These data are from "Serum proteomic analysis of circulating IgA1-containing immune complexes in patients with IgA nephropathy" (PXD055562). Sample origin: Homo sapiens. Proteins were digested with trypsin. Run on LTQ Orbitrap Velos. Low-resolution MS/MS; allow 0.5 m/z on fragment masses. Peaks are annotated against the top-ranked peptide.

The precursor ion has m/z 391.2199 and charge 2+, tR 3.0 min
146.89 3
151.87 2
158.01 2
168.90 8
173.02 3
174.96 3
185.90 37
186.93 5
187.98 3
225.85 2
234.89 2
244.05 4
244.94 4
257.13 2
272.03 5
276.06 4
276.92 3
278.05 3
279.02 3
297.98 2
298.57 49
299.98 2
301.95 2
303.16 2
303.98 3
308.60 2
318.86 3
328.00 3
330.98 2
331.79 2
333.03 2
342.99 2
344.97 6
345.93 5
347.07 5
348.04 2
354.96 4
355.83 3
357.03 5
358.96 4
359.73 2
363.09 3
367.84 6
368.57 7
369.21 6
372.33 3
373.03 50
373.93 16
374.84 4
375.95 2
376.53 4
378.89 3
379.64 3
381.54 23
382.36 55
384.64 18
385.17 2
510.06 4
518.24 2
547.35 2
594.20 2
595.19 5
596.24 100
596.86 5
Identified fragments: b2 = 173.02, y1 = 174.96, a3 = 244.05, b4 = 373.03, b4 M+1 = 373.93, parent-18^2 = 382.36
First choice: ATVTHPR (prob. 0.65)
Precursor neutral mass: 780.425 Da